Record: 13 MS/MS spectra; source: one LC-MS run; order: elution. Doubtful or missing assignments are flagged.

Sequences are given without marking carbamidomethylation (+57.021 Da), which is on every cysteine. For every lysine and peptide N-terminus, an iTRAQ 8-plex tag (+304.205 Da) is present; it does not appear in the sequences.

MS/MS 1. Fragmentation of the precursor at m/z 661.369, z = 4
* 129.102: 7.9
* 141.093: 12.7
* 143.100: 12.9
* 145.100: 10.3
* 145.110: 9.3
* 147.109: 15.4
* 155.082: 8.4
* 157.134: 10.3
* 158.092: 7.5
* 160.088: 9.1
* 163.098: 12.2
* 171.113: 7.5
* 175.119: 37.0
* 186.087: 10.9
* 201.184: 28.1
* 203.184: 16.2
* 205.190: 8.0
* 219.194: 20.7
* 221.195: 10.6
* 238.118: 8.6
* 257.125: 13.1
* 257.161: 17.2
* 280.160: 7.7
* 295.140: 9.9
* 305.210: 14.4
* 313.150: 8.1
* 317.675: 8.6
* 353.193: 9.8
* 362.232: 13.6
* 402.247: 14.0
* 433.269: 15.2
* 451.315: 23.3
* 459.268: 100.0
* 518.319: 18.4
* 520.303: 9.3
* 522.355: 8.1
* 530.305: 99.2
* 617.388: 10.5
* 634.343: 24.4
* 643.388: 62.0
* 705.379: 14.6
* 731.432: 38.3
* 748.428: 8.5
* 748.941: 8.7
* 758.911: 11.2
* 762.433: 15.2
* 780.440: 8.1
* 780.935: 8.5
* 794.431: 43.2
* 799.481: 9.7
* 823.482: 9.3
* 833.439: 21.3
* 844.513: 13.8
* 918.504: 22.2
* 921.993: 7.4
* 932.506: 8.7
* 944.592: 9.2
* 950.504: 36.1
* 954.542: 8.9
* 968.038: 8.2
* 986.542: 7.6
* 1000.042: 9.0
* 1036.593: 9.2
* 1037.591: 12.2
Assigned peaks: 175.119: y1; 402.247: y4; 459.268: y5; 530.305: y6; 643.388: y7; 799.481: y9; 362.232: b1; 433.269: b2; 520.303: b3; 634.343: b5; 705.379: b6; 833.439: b7; 932.506: b8; 758.911: b13 2+; 794.431: b14 2+; 921.993: b17 2+; 950.504: b18 2+; 1000.042: b19 2+; 158.092: y1-NH3; 257.161: y2-NH3; 1036.593: y12-H2O; 1037.591: y12-NH3; 155.082: internal PG; 171.113: internal AV; 186.087: internal GGA; 257.125: internal GAQ; 313.150: internal PGTG; 305.210: cleaved tag
Putative peptide: GASGGAQVIM(+15.99)RPAAPGTGVIAGGAVR selected as M+1 [confident, 99%]
Modifications: oxidation on M10 | Formula: C105[13C]7H193N36[15N]O34S | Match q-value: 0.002 | Neutral mass: 2641.447 Da (M+1 peak)

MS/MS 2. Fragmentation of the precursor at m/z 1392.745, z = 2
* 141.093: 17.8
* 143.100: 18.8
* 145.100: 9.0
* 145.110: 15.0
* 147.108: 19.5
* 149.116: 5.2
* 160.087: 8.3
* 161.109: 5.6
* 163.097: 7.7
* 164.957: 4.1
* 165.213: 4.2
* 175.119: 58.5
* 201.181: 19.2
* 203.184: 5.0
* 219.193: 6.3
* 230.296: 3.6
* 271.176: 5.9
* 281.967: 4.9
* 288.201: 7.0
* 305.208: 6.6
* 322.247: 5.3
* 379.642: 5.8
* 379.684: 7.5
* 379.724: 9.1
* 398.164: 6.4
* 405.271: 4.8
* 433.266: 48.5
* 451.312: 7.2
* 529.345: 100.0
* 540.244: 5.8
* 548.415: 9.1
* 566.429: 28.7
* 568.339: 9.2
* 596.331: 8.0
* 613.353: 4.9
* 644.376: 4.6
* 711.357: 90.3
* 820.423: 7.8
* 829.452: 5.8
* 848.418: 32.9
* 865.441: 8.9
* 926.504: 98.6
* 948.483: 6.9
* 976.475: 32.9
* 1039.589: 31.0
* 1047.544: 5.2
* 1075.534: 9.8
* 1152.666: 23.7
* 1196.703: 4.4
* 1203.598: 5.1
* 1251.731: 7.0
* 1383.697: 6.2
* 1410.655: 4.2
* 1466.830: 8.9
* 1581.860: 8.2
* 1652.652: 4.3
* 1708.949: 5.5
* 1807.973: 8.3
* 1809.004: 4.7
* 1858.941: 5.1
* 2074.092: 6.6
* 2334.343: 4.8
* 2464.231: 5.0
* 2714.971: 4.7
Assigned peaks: 175.119: y1; 288.201: y2; 529.345: y5; 644.376: y6; 829.452: y9; 926.504: y10; 1039.589: y11; 1152.666: y12; 1251.731: y13; 1466.830: y15; 1581.860: y16; 1809.004: y18; 2074.092: y20; 433.266: b1; 596.331: b2; 711.357: b3; 848.418: b4; 976.475: b5; 1075.534: b6; 1203.598: b7; 1858.941: b13; 271.176: y2-NH3; 405.271: a1; 568.339: a2; 820.423: a4; 948.483: a5; 1047.544: a6; 398.164: internal PGGAD
Putative peptide: QYDHQVQN(+0.98)NTVILPGGADAAVIR [tentative, 60%] / QYDHQVQNNTVILPGGADAAVIR selected as M+1 [doubtful, 25%] / another sequence or form [doubtful, 15%]
Either deamidation, or the instrument picked a heavier isotope.
Neutral mass: 2783.475 Da

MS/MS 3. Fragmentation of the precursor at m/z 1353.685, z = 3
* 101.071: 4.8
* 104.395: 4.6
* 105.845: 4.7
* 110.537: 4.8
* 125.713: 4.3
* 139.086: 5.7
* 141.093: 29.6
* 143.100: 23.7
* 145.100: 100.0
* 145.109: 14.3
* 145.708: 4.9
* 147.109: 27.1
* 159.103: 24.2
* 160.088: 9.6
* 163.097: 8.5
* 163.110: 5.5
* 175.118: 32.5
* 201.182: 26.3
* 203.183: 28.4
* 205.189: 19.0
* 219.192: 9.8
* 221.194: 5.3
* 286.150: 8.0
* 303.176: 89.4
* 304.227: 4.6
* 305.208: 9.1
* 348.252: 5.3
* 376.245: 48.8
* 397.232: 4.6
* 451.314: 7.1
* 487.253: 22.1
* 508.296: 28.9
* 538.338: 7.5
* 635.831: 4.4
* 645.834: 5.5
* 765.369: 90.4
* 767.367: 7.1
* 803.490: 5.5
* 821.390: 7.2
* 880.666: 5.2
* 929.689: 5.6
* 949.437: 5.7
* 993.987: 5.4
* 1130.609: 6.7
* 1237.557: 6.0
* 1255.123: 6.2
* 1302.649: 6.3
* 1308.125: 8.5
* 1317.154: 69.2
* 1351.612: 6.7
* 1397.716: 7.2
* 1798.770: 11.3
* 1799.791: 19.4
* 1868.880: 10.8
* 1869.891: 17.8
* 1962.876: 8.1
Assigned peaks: 175.118: y1; 303.176: y2; 821.390: y7; 949.437: y9; 1799.791: y16; 1962.876: y17; 1255.123: y19 2+; 376.245: b1; 803.490: b5; 1130.609: b16 2+; 286.150: y2-NH3; 348.252: a1; 101.071: imm(Q)
Putative peptide: ANSLISGAAQAVYNKYPYTTQMQ(+0.98)GANFAADQR [tentative, 45%] / ANSLISGAAQAVYNKYPYTTQ(+0.98)MQGANFAADQR [doubtful, 35%] / another sequence or form [doubtful, 20%]
Same sequence; the site is what is uncertain.
Neutral mass: 4058.033 Da

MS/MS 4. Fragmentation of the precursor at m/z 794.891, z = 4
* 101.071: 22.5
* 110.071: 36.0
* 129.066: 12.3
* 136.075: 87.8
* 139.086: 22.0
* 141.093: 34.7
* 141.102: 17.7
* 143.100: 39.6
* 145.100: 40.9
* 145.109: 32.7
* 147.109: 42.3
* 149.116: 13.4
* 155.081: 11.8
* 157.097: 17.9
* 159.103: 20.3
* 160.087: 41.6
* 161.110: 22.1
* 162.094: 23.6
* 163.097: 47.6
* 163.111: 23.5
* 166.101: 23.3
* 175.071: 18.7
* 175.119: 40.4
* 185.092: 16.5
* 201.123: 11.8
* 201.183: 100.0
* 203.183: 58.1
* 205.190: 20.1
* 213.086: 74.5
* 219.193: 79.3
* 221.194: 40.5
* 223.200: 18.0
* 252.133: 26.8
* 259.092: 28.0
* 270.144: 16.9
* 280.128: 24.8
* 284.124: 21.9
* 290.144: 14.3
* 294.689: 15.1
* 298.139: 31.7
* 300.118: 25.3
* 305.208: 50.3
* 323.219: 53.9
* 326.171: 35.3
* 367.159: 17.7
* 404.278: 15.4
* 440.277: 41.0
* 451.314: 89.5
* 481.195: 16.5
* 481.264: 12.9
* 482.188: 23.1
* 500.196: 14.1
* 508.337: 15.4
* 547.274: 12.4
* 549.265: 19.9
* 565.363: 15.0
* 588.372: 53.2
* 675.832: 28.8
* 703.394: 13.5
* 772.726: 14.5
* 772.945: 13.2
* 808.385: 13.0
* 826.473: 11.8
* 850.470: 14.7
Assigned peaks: 451.314: y1; 588.372: y2; 294.689: y2 2+; 703.394: y3; 850.470: y4; 547.274: y6 2+; 675.832: y9 2+; 481.264: y5-NH3 2+; 101.071: imm(Q); 110.071: imm(H); 136.075: imm(Y); 305.208: cleaved tag
Putative peptide: QSVN(-17.03)SIYSPDLATYGAEDQFDHK [doubtful, 25%] / Q(-17.03)SVNSIYSPDLATYGAEDQFDHK [doubtful, 10%] / another sequence or form [leaning, 65%]
Same sequence; the site is what is uncertain.
Neutral mass: 3175.535 Da

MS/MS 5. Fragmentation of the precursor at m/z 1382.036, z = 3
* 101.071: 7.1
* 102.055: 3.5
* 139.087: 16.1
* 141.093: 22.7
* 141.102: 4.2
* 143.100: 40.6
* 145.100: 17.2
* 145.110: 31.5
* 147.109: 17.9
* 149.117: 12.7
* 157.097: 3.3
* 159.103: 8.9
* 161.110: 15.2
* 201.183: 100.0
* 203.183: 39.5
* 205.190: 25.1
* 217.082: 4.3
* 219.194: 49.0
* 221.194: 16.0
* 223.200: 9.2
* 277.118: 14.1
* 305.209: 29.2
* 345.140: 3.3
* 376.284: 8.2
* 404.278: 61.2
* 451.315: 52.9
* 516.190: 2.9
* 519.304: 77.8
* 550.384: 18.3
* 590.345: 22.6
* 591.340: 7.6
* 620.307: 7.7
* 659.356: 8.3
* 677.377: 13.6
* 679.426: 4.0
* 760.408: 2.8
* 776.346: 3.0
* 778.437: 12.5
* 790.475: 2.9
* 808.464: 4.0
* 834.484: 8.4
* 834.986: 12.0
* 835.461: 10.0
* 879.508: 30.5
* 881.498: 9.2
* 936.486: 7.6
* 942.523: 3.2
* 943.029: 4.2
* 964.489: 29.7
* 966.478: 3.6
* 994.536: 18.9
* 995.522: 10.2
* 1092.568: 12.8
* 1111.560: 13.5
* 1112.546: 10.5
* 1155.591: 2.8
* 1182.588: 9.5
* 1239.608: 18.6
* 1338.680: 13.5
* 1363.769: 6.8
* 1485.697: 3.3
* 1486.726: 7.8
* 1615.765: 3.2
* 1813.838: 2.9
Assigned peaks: 451.315: y1; 550.384: y2; 679.426: y3; 808.464: y4; 879.508: y5; 994.536: y6; 834.484: y10 2+; 942.523: y12 2+; 404.278: b1; 519.304: b2; 590.345: b3; 677.377: b4; 778.437: b5; 835.461: b6; 964.489: b7; 1111.560: b8; 1182.588: b9; 1239.608: b10; 1338.680: b11; 790.475: y4-H2O; 659.356: b4-H2O; 760.408: b5-H2O; 376.284: a1; 936.486: a7; 157.097: internal GV; 217.082: internal ES; 277.118: internal EF; 345.140: internal SEQ; 516.190: internal PSDTD; 101.071: imm(Q); 102.055: imm(E); 305.209: cleaved tag; 834.986: y10 2+ isotope; 943.029: y12 2+ isotope
Putative peptide: VDASTGEFAGVFESEQPSDTDLGAKDAEEVK selected as M+3 [fairly confident, 95%]
Modifications: only the fixed ones | Formula: C158[13C]21H282N43[15N]3O65 | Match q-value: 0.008 | Neutral mass: 4143.086 Da (M+3 peak)

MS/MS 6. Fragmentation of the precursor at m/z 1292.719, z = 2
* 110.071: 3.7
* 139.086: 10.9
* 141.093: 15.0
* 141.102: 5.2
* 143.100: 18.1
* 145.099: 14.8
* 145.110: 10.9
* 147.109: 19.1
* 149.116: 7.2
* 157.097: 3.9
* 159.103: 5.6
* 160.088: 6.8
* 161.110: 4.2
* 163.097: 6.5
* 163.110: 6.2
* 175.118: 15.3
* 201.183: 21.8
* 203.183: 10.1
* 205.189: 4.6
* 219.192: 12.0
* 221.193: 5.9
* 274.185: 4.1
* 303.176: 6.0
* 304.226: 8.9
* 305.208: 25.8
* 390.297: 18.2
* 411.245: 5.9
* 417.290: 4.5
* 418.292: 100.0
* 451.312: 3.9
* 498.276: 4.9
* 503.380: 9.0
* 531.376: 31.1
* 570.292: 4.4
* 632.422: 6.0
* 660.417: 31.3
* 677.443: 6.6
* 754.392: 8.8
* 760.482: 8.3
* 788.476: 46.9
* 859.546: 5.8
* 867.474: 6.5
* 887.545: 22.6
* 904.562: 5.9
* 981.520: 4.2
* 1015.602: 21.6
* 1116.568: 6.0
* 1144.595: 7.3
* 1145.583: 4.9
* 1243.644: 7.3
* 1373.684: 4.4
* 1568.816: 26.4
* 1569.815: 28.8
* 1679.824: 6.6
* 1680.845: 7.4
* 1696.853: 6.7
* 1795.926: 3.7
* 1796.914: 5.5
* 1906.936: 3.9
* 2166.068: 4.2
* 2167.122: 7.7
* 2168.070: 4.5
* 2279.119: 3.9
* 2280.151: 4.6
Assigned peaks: 175.118: y1; 274.185: y2; 411.245: y3; 498.276: y4; 754.392: y7; 867.474: y8; 981.520: y9; 1243.644: y11; 1568.816: y14; 1696.853: y15; 1795.926: y16; 418.292: b1; 531.376: b2; 660.417: b3; 788.476: b4; 887.545: b5; 1015.602: b6; 1679.824: y15-NH3; 390.297: a1; 503.380: a2; 632.422: a3; 760.482: a4; 859.546: a5; 110.071: imm(H); 305.208: cleaved tag; 1569.815: y14 isotope; 1796.914: y16 isotope
Putative peptide: ILEQVQPVEVYNLGAQSHVR selected as M+1 [confident, 99%]
Modifications: only the fixed ones | Formula: C108[13C]7H187N32[15N]O34 | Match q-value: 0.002 | Neutral mass: 2583.423 Da (M+1 peak)

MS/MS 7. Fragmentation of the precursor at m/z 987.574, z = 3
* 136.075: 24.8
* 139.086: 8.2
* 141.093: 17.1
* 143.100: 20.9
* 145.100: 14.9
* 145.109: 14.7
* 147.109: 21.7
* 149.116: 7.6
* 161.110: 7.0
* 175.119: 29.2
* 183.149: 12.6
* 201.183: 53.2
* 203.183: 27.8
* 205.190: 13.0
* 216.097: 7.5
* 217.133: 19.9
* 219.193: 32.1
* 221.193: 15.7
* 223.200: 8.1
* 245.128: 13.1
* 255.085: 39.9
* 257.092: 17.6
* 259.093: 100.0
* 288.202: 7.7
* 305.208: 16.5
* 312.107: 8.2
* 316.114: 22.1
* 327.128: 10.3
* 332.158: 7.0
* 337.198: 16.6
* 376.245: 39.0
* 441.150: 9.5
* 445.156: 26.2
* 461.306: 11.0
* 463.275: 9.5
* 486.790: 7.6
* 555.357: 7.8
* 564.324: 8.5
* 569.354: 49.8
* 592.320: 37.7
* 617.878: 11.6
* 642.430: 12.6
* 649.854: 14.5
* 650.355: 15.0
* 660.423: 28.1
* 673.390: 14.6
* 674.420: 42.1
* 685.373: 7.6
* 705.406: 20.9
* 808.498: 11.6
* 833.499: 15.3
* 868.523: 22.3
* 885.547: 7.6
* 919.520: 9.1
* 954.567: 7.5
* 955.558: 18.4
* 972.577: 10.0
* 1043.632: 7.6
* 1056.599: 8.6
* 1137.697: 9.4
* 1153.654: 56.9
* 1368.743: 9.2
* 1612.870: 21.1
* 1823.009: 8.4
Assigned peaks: 175.119: y1; 288.202: y2; 642.430: y5; 868.523: y7; 955.558: y8; 1056.599: y9; 1153.654: y10; 1368.743: y12; 1612.870: y14; 1823.009: y16; 376.245: b1; 463.275: b2; 592.320: b3; 705.406: b4; 1137.697: b5; 569.354: b5 2+; 617.878: b6 2+; 674.420: b7 2+; 564.324: a3; 332.158: internal PFS
Putative peptide: ASEIKPIPFSQPTSPEILQLR selected as M+1 [confident, 99%]
Modifications: only the fixed ones | Formula: C121[13C]14H223N33[15N]2O38 | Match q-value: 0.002 | Neutral mass: 2959.700 Da (M+1 peak)

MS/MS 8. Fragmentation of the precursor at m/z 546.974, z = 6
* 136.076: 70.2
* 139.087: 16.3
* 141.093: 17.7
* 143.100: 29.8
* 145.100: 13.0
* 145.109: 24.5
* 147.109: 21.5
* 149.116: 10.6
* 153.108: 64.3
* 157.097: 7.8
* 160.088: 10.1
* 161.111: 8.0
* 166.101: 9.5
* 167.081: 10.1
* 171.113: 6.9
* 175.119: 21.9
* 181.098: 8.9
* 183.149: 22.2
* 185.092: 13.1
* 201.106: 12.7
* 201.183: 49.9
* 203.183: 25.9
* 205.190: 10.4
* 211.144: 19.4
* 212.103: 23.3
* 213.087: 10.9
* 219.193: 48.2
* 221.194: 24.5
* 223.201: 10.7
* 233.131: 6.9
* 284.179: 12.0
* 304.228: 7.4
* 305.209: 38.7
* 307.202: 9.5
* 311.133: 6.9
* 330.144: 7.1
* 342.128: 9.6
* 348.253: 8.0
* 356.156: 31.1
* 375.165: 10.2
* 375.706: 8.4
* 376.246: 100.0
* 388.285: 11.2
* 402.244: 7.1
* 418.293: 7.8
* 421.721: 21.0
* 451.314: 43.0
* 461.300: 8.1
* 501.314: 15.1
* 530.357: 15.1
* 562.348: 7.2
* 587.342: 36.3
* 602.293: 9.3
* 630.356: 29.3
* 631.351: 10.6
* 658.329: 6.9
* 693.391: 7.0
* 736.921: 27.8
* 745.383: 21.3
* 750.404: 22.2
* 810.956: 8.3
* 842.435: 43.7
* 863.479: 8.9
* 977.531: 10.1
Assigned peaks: 175.119: y1; 402.244: y3; 501.314: y4; 630.356: y5; 745.383: y6; 842.435: y7; 421.721: y7 2+; 736.921: y10 2+; 376.246: b1; 587.342: b3; 750.404: b4; 977.531: b6; 348.253: a1; 342.128: internal PDE; 356.156: internal NPSG; 375.165: internal PNY; 602.293: internal PNYLN; 136.076: imm(Y)
Putative peptide: APNYLNPSGNPLIFPTKPDEVNIR selected as M+2 [fairly confident, 90%] / APNYLNPSGN(+0.98)PLIFPTKPDEVNIR selected as M+1 [doubtful, 5%]
Either deamidation, or the instrument picked a heavier isotope.
Modifications: only the fixed ones | Formula: C135[13C]14H236N38[15N]2O42 | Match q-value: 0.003 | Neutral mass: 3275.800 Da (M+2 peak)

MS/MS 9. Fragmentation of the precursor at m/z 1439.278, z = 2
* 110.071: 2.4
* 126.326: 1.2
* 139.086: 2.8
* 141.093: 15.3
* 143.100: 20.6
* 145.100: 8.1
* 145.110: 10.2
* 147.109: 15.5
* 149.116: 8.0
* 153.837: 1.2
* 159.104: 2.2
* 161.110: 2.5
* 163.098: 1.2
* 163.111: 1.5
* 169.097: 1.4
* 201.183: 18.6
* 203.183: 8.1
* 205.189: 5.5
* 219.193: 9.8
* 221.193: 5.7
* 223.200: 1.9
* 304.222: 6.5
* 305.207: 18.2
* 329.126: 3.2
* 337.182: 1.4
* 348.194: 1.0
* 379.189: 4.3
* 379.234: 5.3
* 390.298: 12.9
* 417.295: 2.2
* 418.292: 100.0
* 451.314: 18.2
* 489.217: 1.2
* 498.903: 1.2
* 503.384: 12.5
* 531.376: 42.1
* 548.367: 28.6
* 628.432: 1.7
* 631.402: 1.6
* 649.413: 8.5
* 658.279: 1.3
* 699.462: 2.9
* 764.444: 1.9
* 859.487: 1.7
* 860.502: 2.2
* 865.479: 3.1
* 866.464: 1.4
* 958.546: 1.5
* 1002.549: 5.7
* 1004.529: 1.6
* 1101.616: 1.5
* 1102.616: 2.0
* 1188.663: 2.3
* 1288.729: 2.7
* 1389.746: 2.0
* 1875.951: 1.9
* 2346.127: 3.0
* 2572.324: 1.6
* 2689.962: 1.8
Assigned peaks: 451.314: y1; 548.367: y2; 649.413: y3; 764.444: y4; 865.479: y5; 1002.549: y6; 1101.616: y7; 418.292: b1; 531.376: b2; 628.432: b3; 699.462: b4; 859.487: b5; 958.546: b6; 1188.663: b8; 631.402: y3-H2O; 390.298: a1; 503.384: a2; 169.097: internal PA; 329.126: internal PAC; 658.279: internal PACVTE; 110.071: imm(H); 1102.616: y7 isotope
Putative peptide: LLPACVTEVAEGMVVHTDTPK selected as M+2 [confident, 99%]
Modifications: only the fixed ones | Formula: C112[13C]14H211N31[15N]2O38S2 | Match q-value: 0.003 | Neutral mass: 2876.541 Da (M+2 peak)

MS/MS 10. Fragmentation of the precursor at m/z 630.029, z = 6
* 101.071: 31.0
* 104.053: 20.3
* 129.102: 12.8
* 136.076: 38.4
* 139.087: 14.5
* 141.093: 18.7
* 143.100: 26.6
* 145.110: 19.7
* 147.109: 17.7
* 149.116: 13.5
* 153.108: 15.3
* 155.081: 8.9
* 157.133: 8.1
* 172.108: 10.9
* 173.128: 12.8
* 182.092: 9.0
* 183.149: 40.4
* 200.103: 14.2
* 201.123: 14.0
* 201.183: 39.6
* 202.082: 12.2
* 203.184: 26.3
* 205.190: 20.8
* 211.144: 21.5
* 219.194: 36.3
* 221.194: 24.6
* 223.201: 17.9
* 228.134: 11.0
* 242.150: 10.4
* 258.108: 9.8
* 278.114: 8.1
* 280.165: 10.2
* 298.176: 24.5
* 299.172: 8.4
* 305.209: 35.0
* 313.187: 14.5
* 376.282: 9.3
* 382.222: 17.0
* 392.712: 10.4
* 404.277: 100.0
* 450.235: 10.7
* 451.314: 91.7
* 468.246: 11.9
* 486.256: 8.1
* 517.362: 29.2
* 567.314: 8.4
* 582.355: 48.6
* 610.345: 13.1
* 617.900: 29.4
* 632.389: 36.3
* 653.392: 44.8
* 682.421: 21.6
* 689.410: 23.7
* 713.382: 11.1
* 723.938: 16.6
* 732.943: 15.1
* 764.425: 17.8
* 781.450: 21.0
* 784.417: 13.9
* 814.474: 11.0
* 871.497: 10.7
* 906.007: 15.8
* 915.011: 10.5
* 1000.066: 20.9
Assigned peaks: 451.314: y1; 582.355: y2; 653.392: y3; 781.450: y4; 404.277: b1; 517.362: b2; 632.389: b3; 689.410: b4; 617.900: b6 2+; 682.421: b7 2+; 732.943: b8 2+; 814.474: b9 2+; 871.497: b10 2+; 915.011: b11 2+; 1000.066: b13 2+; 764.425: y4-NH3; 723.938: b8-H2O 2+; 906.007: b11-H2O 2+; 376.282: a1; 172.108: internal QA-CO; 173.128: internal SL-CO; 183.149: internal PI-CO; 200.103: internal QA; 201.123: internal SL; 202.082: internal NS; 211.144: internal PI; 228.134: internal VQ; 242.150: internal IQ; 278.114: internal YN; 280.165: internal PIS-H2O; 298.176: internal PIS; 299.172: internal VQA; 313.187: internal QAI; 486.256: internal PISST; 101.071: imm(Q); 104.053: imm(M); 136.076: imm(Y); 305.209: cleaved tag
Putative peptide: VLN(+0.98)GLKETYNSLGVPISSTVQAIQAMK [confident, 99%]
Modifications: deamidation on N3 | Formula: C147[13C]21H284N41[15N]3O50S | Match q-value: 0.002 | Neutral mass: 3774.130 Da

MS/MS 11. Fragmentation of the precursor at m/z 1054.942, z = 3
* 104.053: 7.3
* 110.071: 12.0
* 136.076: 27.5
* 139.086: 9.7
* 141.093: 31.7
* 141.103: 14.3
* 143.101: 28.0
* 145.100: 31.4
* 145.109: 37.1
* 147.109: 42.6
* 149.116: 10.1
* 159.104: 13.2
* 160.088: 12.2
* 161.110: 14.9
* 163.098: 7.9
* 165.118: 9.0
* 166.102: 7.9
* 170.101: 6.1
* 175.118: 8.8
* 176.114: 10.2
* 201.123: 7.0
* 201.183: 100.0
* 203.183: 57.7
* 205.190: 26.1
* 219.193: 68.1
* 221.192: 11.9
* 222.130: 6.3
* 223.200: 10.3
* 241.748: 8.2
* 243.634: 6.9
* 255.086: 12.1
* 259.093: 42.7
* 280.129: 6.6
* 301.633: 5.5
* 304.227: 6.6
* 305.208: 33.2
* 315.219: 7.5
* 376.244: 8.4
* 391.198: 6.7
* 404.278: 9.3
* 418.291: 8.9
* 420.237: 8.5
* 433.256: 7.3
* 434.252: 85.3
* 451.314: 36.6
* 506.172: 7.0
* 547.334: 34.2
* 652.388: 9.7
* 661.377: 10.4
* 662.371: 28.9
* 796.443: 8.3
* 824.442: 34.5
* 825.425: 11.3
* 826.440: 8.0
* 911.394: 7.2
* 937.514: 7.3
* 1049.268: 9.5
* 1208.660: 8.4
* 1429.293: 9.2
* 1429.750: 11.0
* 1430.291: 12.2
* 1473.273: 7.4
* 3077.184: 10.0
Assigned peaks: 451.314: y1; 652.388: y4; 434.252: b1; 547.334: b2; 661.377: b3; 824.442: b4; 937.514: b5; 796.443: a4; 136.076: imm(Y); 305.208: cleaved tag
Putative peptide: ELNYLQAAIETPQRPLAAIIGGSK selected as M+1 [leaning, 80%] / another sequence or form [doubtful, 20%]
Neutral mass: 3161.804 Da (M+1 peak)

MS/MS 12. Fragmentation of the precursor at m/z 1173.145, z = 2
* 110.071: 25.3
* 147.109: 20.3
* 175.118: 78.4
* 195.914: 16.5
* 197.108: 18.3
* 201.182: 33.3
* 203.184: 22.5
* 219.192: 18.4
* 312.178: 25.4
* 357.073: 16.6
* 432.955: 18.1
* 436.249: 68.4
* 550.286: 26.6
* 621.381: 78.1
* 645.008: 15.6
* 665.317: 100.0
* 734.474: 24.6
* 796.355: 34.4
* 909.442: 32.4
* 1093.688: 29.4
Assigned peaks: 175.118: y1; 312.178: y2; 621.381: y5; 734.474: y6; 1093.688: y9; 436.249: b1; 550.286: b2; 665.317: b3; 796.355: b4; 909.442: b5; 110.071: imm(H)
Putative peptide: MNDMLINDFVIIPLVHR selected as M+1 [confident, 98%]
Modifications: only the fixed ones | Formula: C99[13C]7H174N27[15N]O27S2 | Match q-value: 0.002 | Neutral mass: 2344.275 Da (M+1 peak)

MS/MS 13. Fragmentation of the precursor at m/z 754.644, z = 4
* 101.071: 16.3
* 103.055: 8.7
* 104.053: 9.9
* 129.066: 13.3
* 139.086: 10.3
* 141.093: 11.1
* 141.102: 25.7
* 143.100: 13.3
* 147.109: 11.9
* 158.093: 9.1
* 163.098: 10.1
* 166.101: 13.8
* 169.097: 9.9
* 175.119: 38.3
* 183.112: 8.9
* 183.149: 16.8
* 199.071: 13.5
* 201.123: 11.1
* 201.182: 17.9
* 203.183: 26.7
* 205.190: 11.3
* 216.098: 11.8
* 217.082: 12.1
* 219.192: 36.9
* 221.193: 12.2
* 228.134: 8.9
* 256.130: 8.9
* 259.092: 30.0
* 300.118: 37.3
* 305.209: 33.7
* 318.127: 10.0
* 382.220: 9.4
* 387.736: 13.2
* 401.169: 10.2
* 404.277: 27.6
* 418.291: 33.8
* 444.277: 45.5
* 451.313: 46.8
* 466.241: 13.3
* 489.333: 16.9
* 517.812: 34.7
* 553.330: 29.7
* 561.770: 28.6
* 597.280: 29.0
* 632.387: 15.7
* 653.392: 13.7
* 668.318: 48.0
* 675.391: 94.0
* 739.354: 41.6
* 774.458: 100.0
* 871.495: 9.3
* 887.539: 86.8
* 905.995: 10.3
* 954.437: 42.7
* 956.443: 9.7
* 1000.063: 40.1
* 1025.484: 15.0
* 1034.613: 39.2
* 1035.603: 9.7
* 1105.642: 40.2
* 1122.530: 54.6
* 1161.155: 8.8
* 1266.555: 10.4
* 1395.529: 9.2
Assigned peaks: 175.119: y1; 466.241: y3; 597.280: y4; 668.318: y5; 739.354: y6; 954.437: y8; 1025.484: y9; 1122.530: y10; 561.770: y10 2+; 418.291: b1; 489.333: b2; 675.391: b4; 774.458: b5; 887.539: b6; 1034.613: b7; 1105.642: b8; 158.093: y1-NH3; 129.066: internal AG; 141.102: internal PA-CO; 169.097: internal PA; 183.112: internal VT-H2O; 199.071: internal TD-H2O; 201.123: internal VT; 216.098: internal SQ; 217.082: internal TD; 228.134: internal VGA; 256.130: internal SPA; 300.118: internal TDT-H2O; 318.127: internal TDT; 101.071: imm(Q); 104.053: imm(M); 305.209: cleaved tag
Putative peptide: LAGEVIFAVTDTVGAGSPASQAAMQYR selected as M+1 [confident, 99%]
Modifications: only the fixed ones | Formula: C125[13C]7H212N35[15N]O42S | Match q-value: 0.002 | Neutral mass: 3014.547 Da (M+1 peak)

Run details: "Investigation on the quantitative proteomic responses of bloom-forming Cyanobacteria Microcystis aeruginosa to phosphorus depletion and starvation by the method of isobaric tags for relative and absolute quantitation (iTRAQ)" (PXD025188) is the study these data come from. The origin of the sample is Microcystis aeruginosa. Sample details: strain: FACHB-905; material: cells; medium: BG-11 with varied phosphorus; time: 7 days; mixed conditions: phosphorus 5.4 mg/L (2 replicates), 0.054 mg/L (3 replicates), 0 mg/L (3 replicates); fraction: SCX fraction 9. Protein digestion was performed with trypsin. Spectra from Q Exactive HF, fragmentation method HCD.